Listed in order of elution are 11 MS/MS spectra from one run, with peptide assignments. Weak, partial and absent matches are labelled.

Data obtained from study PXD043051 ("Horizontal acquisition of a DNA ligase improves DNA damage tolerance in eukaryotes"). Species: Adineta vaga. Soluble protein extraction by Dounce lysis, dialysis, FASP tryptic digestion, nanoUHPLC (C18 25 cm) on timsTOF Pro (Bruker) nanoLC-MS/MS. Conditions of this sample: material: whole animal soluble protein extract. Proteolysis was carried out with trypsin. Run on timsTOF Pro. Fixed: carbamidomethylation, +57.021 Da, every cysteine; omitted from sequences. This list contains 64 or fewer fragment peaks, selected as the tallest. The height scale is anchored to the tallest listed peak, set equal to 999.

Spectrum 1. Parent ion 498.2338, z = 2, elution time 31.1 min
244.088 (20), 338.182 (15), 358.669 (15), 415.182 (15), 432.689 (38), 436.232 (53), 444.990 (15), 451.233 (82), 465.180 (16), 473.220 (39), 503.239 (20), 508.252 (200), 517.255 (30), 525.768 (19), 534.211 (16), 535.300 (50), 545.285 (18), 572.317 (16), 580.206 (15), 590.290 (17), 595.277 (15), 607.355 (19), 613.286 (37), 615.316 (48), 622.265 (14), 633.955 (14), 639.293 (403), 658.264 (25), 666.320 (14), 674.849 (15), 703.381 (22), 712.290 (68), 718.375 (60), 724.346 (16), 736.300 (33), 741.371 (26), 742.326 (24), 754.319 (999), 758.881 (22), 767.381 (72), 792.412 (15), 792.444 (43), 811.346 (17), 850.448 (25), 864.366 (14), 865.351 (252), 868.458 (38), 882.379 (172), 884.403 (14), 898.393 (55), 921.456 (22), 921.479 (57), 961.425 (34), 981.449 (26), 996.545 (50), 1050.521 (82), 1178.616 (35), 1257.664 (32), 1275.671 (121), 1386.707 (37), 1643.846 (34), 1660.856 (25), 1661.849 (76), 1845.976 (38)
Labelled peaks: 451.233 is y3+, 508.252 is y4+, 639.293 is y5+, 754.319 is y6+, 882.379 is y7+, 622.265 is y5-NH3+, 864.366 is y7-H2O+, 865.351 is y7-NH3+, 432.689 is y7-H2O++, 465.180 is int(MGFE)
Candidate sequences: {"LQDMGFER": "99%"}
Elemental formula: C42H66N12O14S | Monoisotopic mass: 994.4542 Da | Cleavages seen: 5 of 7 | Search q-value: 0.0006

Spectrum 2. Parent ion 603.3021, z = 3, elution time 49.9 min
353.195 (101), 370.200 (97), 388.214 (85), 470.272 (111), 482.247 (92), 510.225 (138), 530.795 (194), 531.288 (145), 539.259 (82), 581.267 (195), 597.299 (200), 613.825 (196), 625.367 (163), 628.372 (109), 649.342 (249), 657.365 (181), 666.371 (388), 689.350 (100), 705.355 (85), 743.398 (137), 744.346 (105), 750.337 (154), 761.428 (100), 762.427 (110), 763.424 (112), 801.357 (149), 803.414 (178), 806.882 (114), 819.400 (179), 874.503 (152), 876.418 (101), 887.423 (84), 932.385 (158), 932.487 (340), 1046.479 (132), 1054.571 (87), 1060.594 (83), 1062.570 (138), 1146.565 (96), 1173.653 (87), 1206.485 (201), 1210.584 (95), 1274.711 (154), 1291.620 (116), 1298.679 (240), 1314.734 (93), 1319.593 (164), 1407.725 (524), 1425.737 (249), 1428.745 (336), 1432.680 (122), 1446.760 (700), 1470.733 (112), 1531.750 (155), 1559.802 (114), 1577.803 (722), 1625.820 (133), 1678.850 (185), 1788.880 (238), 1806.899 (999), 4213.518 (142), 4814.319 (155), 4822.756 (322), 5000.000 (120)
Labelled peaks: 470.272 is y4+, 819.400 is y7+, 932.487 is y8+, 530.795 is y9++, 1274.711 is y11+, 666.371 is y12++, 1446.760 is y13+, 1577.803 is y14+, 1678.850 is y15+, 876.418 is b8+, 353.195 is y3-H2O+, 657.365 is y12-H2O++, 1428.745 is y13-H2O+, 1559.802 is y14-H2O+, 597.299 is prec-H2O+++
Candidate sequences: {"ETMDGTLKLDSFVSHK": "99%"}
Elemental formula: C78H126N20O27S | Monoisotopic mass: 1806.8822 Da | Cleavages seen: 9 of 15 | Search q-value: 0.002

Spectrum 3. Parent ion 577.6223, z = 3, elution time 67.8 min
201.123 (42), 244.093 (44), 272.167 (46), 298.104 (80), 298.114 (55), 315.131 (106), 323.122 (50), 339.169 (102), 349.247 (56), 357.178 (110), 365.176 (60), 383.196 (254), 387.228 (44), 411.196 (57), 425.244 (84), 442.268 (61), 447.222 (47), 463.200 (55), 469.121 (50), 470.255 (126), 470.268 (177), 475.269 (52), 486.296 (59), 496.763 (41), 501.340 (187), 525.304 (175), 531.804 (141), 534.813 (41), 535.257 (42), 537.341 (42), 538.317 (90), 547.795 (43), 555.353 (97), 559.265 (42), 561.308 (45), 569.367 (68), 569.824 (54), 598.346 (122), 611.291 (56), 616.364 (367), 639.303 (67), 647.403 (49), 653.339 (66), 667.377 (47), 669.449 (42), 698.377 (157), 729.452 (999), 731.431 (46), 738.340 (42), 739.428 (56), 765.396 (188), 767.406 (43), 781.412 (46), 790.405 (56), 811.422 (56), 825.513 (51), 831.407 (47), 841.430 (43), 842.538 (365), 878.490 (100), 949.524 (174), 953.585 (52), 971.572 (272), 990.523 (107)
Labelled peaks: 272.167 is y2+, 765.396 is y6+, 878.490 is y7+, 949.524 is y8+, 475.269 is y8++, 531.804 is y9++, 698.377 is y12++
Candidate sequences: {"GDYFGELALLNHEPR": "90%"}
Elemental formula: C78H115N21O24 | Monoisotopic mass: 1729.8424 Da | Cleavages seen: 6 of 14 | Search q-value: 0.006

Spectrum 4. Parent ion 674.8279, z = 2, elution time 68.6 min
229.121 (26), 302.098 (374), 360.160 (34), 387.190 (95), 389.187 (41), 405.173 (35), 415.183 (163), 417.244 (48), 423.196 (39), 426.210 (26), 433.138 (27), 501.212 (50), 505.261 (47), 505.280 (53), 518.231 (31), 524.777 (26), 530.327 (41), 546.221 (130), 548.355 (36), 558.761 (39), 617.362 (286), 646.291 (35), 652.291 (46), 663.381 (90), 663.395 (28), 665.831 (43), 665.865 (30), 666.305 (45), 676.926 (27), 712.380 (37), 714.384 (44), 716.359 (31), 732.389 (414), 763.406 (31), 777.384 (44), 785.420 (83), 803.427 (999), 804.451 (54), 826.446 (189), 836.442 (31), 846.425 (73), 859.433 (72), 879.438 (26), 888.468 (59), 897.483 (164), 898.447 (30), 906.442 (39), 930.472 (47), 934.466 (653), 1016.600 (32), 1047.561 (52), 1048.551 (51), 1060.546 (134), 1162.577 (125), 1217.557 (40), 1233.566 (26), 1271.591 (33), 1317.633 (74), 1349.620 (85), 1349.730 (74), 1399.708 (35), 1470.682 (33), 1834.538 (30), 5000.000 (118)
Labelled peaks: 417.244 is y3+, 530.327 is y4+, 617.362 is y5+, 732.389 is y6+, 803.427 is y7+, 934.466 is y8+, 1162.577 is y10+, 302.098 is b3+, 415.183 is b4+, 546.221 is b5+, 714.384 is y6-H2O+, 785.420 is y7-H2O+, 387.190 is a4+, 518.231 is a5+, 666.305 is prec-NH3++, 360.160 is int(DLM)
Candidate sequences: {"DADLMADSILER": "99%"}
Elemental formula: C55H93N15O22S | Monoisotopic mass: 1347.6340 Da | Cleavages seen: 8 of 11 | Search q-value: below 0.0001

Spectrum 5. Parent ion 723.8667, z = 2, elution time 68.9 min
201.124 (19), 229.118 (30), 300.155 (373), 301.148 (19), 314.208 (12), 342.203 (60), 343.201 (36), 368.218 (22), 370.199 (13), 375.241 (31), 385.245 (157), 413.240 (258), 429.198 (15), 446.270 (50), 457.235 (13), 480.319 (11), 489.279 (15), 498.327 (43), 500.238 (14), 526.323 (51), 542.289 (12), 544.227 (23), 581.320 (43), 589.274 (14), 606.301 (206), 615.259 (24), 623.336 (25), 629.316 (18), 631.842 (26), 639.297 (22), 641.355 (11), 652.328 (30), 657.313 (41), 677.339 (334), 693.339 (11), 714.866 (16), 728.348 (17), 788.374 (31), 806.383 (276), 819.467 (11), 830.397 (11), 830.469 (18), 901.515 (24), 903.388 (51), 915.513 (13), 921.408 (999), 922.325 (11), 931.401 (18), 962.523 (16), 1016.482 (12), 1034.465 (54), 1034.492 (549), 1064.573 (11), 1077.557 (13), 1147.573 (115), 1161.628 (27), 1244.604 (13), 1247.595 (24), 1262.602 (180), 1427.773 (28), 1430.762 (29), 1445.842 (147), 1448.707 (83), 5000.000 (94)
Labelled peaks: 446.270 is y4+, 606.301 is y5+, 677.339 is y6+, 806.383 is y7+, 921.408 is y8+, 1034.492 is y9+, 1147.573 is y10+, 1262.602 is y11+, 300.155 is b3+, 413.240 is b4+, 526.323 is b5+, 641.355 is b6+, 589.274 is y5-NH3+, 788.374 is y7-H2O+, 1016.482 is y9-H2O+, 1244.604 is y11-H2O+, 623.336 is b6-H2O+, 385.245 is a4+, 498.327 is a5+, 714.866 is prec-H2O++, 201.124 is int(SI), 229.118 is int(ID), 342.203 is int(IDL), 429.198 is int(IDEA)
Candidate sequences: {"AIDLIDEACASIR": "99%"}
Elemental formula: C60H103N17O22S | Monoisotopic mass: 1445.7184 Da | Cleavages seen: 8 of 12 | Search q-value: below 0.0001

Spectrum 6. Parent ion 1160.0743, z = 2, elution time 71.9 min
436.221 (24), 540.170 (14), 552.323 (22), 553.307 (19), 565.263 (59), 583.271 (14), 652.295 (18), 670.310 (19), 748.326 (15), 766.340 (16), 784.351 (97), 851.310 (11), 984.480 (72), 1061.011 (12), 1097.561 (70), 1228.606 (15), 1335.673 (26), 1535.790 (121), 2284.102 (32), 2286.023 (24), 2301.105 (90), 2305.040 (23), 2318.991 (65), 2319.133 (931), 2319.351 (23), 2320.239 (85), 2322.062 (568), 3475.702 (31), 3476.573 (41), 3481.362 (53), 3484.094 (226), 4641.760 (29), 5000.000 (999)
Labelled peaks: 553.307 is y5+, 984.480 is y9+, 1097.561 is y10+, 1228.606 is y11+, 1535.790 is y14+, 583.271 is b5+, 670.310 is b6+, 784.351 is b7+, 1335.673 is b12+, 436.221 is b4-H2O+, 565.263 is b5-H2O+, 652.295 is b6-H2O+, 766.340 is b7-H2O+, 2319.133 is prec+
Candidate sequences: {"EPINESNPPLMLPNGYVYGSK": "90%"}
Elemental formula: C104H159N25O33S | Monoisotopic mass: 2318.1253 Da | Cleavages seen: 7 of 20 | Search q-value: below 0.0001

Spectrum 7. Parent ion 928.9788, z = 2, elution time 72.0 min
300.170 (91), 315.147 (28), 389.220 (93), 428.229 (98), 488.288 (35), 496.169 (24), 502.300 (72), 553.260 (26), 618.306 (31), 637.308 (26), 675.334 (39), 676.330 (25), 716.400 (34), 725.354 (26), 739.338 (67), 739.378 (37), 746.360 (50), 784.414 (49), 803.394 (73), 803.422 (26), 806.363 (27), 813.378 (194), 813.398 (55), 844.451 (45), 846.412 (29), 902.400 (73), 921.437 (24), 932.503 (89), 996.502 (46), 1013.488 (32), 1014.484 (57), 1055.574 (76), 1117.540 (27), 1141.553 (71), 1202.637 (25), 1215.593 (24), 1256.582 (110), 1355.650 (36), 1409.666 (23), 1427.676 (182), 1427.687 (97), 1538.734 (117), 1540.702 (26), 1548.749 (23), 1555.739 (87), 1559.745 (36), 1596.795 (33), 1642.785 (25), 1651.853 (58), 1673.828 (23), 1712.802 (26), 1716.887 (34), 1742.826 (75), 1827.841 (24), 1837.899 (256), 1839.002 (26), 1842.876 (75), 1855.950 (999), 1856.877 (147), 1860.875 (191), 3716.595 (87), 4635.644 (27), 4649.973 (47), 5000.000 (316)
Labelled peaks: 553.260 is y4+, 813.378 is y6+, 1013.488 is y8+, 1141.553 is y9+, 1256.582 is y10+, 1355.650 is y11+, 1596.795 is y13+, 389.220 is b3+, 502.300 is b4+, 716.400 is b6+, 844.451 is b7+
Candidate sequences: {"IFQIVDQSLPYDQYK": "90%"}
Elemental formula: C87H129N19O26 | Monoisotopic mass: 1855.9356 Da | Cleavages seen: 8 of 14 | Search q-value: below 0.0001

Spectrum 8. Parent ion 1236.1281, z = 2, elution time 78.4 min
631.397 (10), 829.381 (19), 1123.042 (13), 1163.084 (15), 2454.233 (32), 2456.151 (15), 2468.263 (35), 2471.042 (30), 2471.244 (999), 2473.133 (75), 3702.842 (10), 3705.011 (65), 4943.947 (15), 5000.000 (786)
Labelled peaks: 1123.042 is y19++, 631.397 is b6+, 1163.084 is b20++, 2471.244 is prec+
Candidate sequences: {"ILGPLHNNEQFTEDDFILLDK": "60%", "none of these": "40%"}

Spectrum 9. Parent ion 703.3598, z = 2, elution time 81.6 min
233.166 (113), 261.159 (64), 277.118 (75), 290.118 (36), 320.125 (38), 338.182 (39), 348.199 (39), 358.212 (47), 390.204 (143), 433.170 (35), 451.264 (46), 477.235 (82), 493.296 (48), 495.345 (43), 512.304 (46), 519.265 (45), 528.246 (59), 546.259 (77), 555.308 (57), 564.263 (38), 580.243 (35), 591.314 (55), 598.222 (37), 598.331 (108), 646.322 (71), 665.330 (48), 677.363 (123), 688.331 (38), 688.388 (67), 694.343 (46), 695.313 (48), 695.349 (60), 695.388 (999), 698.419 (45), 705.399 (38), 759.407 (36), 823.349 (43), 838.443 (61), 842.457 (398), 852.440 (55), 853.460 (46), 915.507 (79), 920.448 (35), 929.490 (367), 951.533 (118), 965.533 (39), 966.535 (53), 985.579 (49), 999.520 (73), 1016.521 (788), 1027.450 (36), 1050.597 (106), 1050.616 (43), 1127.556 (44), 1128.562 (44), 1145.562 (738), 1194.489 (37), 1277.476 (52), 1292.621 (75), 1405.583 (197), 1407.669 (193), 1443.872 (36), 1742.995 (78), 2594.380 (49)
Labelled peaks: 338.182 is y2+, 451.264 is y3+, 598.331 is y4+, 695.388 is y5+, 348.199 is y5++, 842.457 is y6+, 929.490 is y7+, 1016.521 is y8+, 1145.562 is y9+, 1292.621 is y10+, 261.159 is b2+, 390.204 is b3+, 477.235 is b4+, 564.263 is b5+, 1127.556 is y9-H2O+, 546.259 is b5-H2O+, 233.166 is a2+, 694.343 is prec-H2O++, 277.118 is int(FE), 358.212 is int(PFI), 1128.562 is y9-H2O+ isotope
Candidate sequences: {"LFESSFPFIYR": "99%"}
Elemental formula: C70H96N14O17 | Monoisotopic mass: 1404.7078 Da | Cleavages seen: 9 of 10 | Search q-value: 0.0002

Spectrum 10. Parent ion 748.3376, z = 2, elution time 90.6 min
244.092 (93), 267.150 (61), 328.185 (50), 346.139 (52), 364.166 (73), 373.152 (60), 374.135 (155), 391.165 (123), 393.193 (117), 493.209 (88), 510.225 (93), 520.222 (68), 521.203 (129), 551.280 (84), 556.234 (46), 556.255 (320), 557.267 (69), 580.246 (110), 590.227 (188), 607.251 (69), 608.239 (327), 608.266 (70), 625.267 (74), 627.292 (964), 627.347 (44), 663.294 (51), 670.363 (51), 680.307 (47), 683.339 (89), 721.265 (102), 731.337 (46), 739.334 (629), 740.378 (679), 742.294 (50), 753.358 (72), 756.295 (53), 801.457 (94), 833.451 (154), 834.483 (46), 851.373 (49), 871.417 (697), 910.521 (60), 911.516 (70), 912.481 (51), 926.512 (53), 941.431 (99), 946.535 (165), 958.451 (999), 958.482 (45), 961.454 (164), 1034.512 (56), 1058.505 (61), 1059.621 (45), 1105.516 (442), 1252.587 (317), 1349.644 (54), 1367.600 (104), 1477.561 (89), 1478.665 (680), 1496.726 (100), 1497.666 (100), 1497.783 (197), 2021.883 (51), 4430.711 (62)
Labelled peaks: 393.193 is y3+, 556.255 is y4+, 627.292 is y5+, 740.378 is y6+, 958.451 is y8+, 1105.516 is y9+, 1252.587 is y10+, 1367.600 is y11+, 244.092 is b2+, 391.165 is b3+, 756.295 is b6+, 941.431 is y8-NH3+, 373.152 is b3-H2O+, 374.135 is b3-NH3+, 520.222 is b4-H2O+, 521.203 is b4-NH3+, 851.373 is b7-H2O+, 739.334 is prec-H2O++
Candidate sequences: {"QDFFAM[+15.9949]IAYMSR": "99%"}
Elemental formula: C67H98N16O19S2 | Monoisotopic mass: 1494.6636 Da | Cleavages seen: 8 of 11 | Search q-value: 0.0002

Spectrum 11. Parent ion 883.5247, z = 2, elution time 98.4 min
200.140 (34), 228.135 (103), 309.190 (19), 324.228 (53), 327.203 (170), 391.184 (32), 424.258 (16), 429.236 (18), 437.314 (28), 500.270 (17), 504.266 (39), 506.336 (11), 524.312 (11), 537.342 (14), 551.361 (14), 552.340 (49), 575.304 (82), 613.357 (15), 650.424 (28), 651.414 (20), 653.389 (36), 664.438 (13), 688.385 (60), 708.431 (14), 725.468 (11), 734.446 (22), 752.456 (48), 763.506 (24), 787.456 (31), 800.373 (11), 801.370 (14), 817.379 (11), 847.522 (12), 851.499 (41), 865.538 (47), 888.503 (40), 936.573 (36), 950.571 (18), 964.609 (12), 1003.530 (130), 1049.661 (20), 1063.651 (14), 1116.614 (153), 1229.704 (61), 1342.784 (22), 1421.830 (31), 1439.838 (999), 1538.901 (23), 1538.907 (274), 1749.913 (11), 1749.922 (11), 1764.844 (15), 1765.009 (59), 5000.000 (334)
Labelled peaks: 391.184 is y3+, 504.266 is y4+, 575.304 is y5+, 688.385 is y6+, 787.456 is y7+, 888.503 is y8+, 1003.530 is y9+, 1116.614 is y10+, 1229.704 is y11+, 1342.784 is y12+, 1439.838 is y13+, 1538.901 is y14+, 228.135 is b2+, 327.203 is b3+, 424.258 is b4+, 537.342 is b5+, 650.424 is b6+, 763.506 is b7+, 1421.830 is y13-H2O+, 309.190 is b3-H2O+, 200.140 is a2+, 324.228 is int(PLL), 429.236 is int(LDTV), 437.314 is int(PLLL), 552.340 is int(PLLLD), 653.389 is int(PLLLDT)
Candidate sequences: {"NIVPLLLDTVIAIEDK": "99%"}
Elemental formula: C81H140N18O25 | Monoisotopic mass: 1765.0237 Da | Cleavages seen: 12 of 15 | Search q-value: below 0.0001
Another precursor seems to contribute: TNDEMLLVYLSSLIR (2+, m/z 883.97): 817.379 is b7+, 851.499 is y7+, 950.571 is y8+, 1063.651 is y9+